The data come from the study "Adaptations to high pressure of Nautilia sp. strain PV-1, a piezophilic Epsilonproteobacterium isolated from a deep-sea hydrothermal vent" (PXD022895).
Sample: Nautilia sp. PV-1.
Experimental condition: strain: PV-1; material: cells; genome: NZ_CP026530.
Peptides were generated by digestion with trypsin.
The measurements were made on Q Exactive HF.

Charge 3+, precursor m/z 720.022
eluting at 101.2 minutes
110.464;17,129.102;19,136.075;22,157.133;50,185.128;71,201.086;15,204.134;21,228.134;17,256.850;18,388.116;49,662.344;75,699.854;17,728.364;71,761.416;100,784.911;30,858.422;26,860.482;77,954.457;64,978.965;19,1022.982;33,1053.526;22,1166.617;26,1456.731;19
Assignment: IAEEM[Oxidation]LGMTLVTHQTGPEGK - secure
Modified residues: oxidation on M5
Chemical formula: C91H152N24O32S2
Cleavages seen: 10 of 19
Protein match: Succinate--CoA ligase [ADP-forming] subunit beta (sucC, B9L5I6)
Protein positions: 72-91
Observed mass: 2157.044 Da
Order not fixed by the main ion series: M8-T9, T12-E18, G19-K20
Marked peaks: {"185.128": "b2", "728.364": "y14++", "954.457": "y9", "157.133": "a2", "1022.982": "y19++", "784.911": "y15++", "1166.617": "y11", "858.422": "y16++", "1053.526": "y10", "204.134": "y2", "129.102": "y1-H2O", "978.965": "y18-NH3++", "699.854": "y13++", "201.086": "int. AE"}